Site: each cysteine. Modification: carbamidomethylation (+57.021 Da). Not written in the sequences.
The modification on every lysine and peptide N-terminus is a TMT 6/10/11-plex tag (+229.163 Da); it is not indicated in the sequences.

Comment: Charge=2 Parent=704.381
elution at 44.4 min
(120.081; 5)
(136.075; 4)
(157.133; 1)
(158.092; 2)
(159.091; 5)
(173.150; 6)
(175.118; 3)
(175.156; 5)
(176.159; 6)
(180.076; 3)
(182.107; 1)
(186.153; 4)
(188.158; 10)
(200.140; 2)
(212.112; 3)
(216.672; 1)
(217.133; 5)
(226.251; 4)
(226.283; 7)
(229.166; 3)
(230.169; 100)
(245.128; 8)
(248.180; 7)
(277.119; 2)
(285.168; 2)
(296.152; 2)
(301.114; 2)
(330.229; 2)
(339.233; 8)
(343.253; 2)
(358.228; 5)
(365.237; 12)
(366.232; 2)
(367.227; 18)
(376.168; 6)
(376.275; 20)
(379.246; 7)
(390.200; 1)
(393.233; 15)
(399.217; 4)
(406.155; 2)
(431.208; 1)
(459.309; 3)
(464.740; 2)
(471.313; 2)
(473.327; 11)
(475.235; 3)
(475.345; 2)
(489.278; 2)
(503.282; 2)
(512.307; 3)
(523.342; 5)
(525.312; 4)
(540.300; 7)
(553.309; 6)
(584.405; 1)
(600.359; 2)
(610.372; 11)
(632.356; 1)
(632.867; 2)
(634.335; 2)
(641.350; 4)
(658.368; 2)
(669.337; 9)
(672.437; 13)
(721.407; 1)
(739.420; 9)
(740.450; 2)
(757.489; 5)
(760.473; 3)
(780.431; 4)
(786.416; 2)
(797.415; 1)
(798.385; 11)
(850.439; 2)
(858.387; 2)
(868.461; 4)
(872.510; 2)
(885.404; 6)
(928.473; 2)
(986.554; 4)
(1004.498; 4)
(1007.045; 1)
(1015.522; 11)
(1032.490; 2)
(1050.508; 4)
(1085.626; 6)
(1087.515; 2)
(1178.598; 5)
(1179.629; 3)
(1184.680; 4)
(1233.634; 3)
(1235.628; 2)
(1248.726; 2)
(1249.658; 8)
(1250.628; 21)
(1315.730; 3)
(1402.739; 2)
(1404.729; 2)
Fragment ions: y1 376.275; y2 523.342; y3 610.372; y4 739.420; y5 868.461; y6 1015.522; b1 393.233; b2 540.300; b3 669.337; b4 798.385; b5 885.404; b6 1032.490; y4-H2O 721.407; y5-H2O 850.439; a1 365.237; a2 512.307; a3 641.350; immonium F 120.081; immonium Y 136.075; whole tag 230.169
Match: YFEESFK [almost certain, 99%]
PTMs: only the fixed ones
Molecular formula: C62[13C]8H100N10[15N]2O18
Calculated mass: 1406.7488 Da
Intensity explained: 44%
Backbone bonds with an ion: 6 of 6
Source protein: Pre-mRNA-splicing factor SYF1 (XAB2, Q9HCS7)
Location: 533-539
Precursor neutral mass: 1406.747 Da
Residues the ladder does not order: none

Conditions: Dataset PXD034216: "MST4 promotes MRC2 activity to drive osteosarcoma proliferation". Taxonomy: Homo sapiens. The sample: strain: SaOS-2; material: osteosarcoma cells; tmt mix: MST4 overexpression and empty vector control, three replicates each. Proteolysis was carried out with trypsin. Fragmentation was carried out by HCD, with Orbitrap Fusion as the instrument.